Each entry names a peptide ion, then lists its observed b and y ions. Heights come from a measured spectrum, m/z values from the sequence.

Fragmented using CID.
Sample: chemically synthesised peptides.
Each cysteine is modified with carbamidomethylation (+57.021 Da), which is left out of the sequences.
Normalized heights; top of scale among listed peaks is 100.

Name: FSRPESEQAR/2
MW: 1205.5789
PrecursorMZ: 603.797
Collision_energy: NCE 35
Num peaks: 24
175.119 4 y1
235.108 3 b2
246.156 2 y2
309.156 1 b5²⁺
360.170 1 y6²⁺
374.215 24 y3
391.209 29 b3
408.696 6 y7²⁺
417.193 1 b7²⁺
481.222 4 b8²⁺
486.746 5 y8²⁺
488.262 1 b4
503.257 3 y4
516.741 3 b9²⁺
530.263 3 y9²⁺
590.289 30 y5
617.304 17 b5
704.336 2 b6
719.332 4 y6
816.385 100 y7
833.379 25 b7
961.437 10 b8
1032.474 14 b9
1059.518 1 y9

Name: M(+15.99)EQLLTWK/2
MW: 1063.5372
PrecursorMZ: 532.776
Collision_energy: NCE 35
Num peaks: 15
274.166 1 y4²⁺
277.085 18 b2
333.192 34 y2
394.737 4 y6²⁺
405.144 31 b3
434.240 100 y3
459.258 2 y7²⁺
518.228 35 b4
547.324 46 y4
631.312 37 b5
660.408 48 y5
732.360 16 b6
788.466 67 y6
917.509 13 y7
918.439 10 b7

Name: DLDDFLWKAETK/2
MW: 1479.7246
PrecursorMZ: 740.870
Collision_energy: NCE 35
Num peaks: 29
229.118 6 b2
248.160 36 y2
344.145 13 b3
377.203 9 y3
381.711 1 y6²⁺
438.253 1 y7²⁺
448.240 44 y4
459.172 21 b4
511.787 22 y8²⁺
517.253 3 b8²⁺
552.772 1 b9²⁺
569.301 55 y9²⁺
576.335 57 y5
606.241 34 b5
617.293 4 b10²⁺
626.814 53 y10²⁺
667.817 2 b11²⁺
683.356 82 y11²⁺
719.325 38 b6
762.414 100 y6
875.499 66 y7
905.404 25 b7
1022.567 48 y8
1033.499 3 b8
1104.536 16 b9
1137.594 16 y9
1233.579 65 b10
1252.621 23 y10
1334.626 9 b11

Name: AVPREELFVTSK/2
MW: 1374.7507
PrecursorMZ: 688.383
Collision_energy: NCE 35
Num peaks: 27
234.145 18 y2
268.166 1 b3
335.193 39 y3
398.222 2 b7²⁺
412.232 1 y7²⁺
424.267 4 b4
434.261 16 y4
471.756 6 b8²⁺
476.753 1 y8²⁺
521.290 6 b9²⁺
553.309 8 b5
554.803 1 y9²⁺
571.814 5 b10²⁺
581.329 13 y5
603.330 81 y10²⁺
615.330 2 b11²⁺
652.864 7 y11²⁺
682.352 13 b6
694.413 2 y6
795.436 20 b7
823.456 4 y7
942.504 54 b8
952.499 6 y8
1041.573 100 b9
1142.620 42 b10
1205.652 17 y10
1229.652 18 b11

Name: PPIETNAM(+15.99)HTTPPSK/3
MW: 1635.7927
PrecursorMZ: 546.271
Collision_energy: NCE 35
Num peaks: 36
166.102 1 y3²⁺
195.113 5 b2
234.145 6 y2
265.153 1 y5²⁺
308.197 7 b3
331.198 11 y3
384.206 33 y7²⁺
428.250 83 y4
437.239 15 b4
457.724 23 y8²⁺
504.234 59 b9²⁺
529.298 61 y5
538.287 13 b5
550.264 2 y10²⁺
554.758 20 b10²⁺
600.788 16 y11²⁺
605.282 61 b11²⁺
630.346 75 y6
652.330 20 b6
653.808 9 b12²⁺
665.309 44 y12²⁺
702.335 3 b13²⁺
721.851 48 y13²⁺
723.367 62 b7
745.851 27 b14²⁺
767.405 48 y7
770.377 100 y14²⁺
870.403 32 b8
914.440 4 y8
985.477 3 y9
1007.461 2 b9
1099.520 1 y10
1108.509 2 b10
1200.568 2 y11
1209.557 20 b11
1329.610 1 y12

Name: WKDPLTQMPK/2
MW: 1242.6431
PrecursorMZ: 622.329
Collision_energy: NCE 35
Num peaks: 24
244.166 6 y2
315.182 18 b2
359.202 1 y6²⁺
371.200 1 b6²⁺
375.206 3 y3
407.728 1 y7²⁺
430.208 35 b3
435.229 1 b7²⁺
465.242 1 y8²⁺
500.750 2 b8²⁺
503.265 3 y4
527.261 2 b4
529.289 15 y9²⁺
549.276 2 b9²⁺
604.312 24 y5
640.345 2 b5
717.396 2 y6
741.393 2 b6
814.449 85 y7
869.452 3 b7
929.476 100 y8
1000.492 11 b8
1057.571 3 y9
1097.545 1 b9